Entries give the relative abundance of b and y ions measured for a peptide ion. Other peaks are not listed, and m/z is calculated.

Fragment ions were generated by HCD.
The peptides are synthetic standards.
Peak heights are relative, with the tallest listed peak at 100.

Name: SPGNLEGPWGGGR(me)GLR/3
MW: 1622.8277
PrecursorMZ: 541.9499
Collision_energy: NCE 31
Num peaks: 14
175.1190 5 y1
185.0921 12 b2
242.1135 8 b3
343.7065 3 y7++
356.1565 8 b4
469.2405 5 b5
485.2725 13 y9++
513.7832 85 y10++
578.3045 87 y11++
634.8466 47 y12++
691.8680 37 y13++
720.3787 100 y14++
725.3653 1 b15++
768.9052 6 y15++

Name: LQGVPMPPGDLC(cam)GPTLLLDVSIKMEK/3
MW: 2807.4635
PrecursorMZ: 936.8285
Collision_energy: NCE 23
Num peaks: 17
147.1128 6 y1
242.1499 61 b2
299.1714 74 b3
398.2398 100 b4
535.2908 3 y4
626.3331 19 b6
735.4069 3 y6
834.4753 6 y7
949.5023 6 y8
966.5126 3 y17++
1043.5498 3 y19++
1062.5863 10 y9
1092.0762 87 y20++
1157.5964 3 y21++
1175.6704 3 y10
1206.1228 94 y22++
1284.1677 10 y24++

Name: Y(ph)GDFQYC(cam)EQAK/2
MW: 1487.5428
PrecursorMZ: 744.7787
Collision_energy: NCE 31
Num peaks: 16
147.1128 11 y1
218.1499 15 y2
301.0584 77 b2
346.2085 12 y3
416.0854 33 b3
475.2511 16 y4
537.2397 3 y8++
563.1537 7 b4
635.2817 49 y5
691.2123 9 b5
798.3451 100 y6
854.2756 4 b6
926.4036 36 y7
1073.4720 21 y8
1188.4990 5 y9
1245.5205 4 y10

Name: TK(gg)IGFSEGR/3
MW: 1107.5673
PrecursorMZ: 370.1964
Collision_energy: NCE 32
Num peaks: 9
175.1190 45 y1
232.1404 82 y2
344.1928 14 b2
361.1830 52 y3
448.2150 100 y4
514.2984 11 b4
595.2834 19 y5
652.3049 52 y6
765.3890 15 y7

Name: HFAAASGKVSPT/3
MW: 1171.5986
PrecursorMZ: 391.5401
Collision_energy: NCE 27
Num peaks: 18
120.0655 3 y1
217.1183 27 y2
285.1346 43 b2
293.1426 1 b6++
304.1503 6 y3
356.1717 34 b3
385.7008 3 b8++
427.2088 100 b4
435.2350 9 b9++
478.7511 51 b10++
498.2459 46 b5
527.2775 1 b11++
531.3137 4 y5
588.3351 20 y6
642.2994 10 b7
675.3672 19 y7
746.4043 2 y8
770.3944 4 b8

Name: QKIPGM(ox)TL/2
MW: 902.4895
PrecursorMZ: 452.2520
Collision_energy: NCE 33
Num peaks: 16
132.1019 64 y1
233.1496 100 y2
234.1525 8 b4++
257.1608 17 b2
336.1809 8 b6++
370.2449 63 b3
380.1850 7 y3
386.7047 9 b7++
437.2065 4 y4
467.2976 3 b4
524.3191 9 b5
534.2592 81 y5
647.3433 10 y6
671.3545 13 b6
772.4022 9 b7
775.4382 4 y7

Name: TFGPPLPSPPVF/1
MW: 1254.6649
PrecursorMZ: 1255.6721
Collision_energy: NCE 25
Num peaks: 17
362.2074 2 y3
403.1976 1 b4
459.2602 100 y4
500.2504 2 b5
546.2922 2 y5
613.3344 31 b6
643.3450 86 y6
710.3872 5 b7
756.4291 2 y7
797.4192 37 b8
853.4818 7 y8
894.4720 6 b9
950.5346 60 y9
991.5247 1 b10
1007.5560 58 y10
1090.5931 19 b11
1154.6245 3 y11

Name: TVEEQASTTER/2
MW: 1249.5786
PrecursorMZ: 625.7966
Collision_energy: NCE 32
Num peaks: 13
175.1190 11 y1
201.1234 45 b2
304.1616 4 y2
330.1660 13 b3
405.2092 9 y3
459.2086 5 b4
506.2569 15 y4
575.2728 2 y10++
593.2889 51 y5
664.3260 61 y6
792.3846 47 y7
921.4272 51 y8
1050.4698 100 y9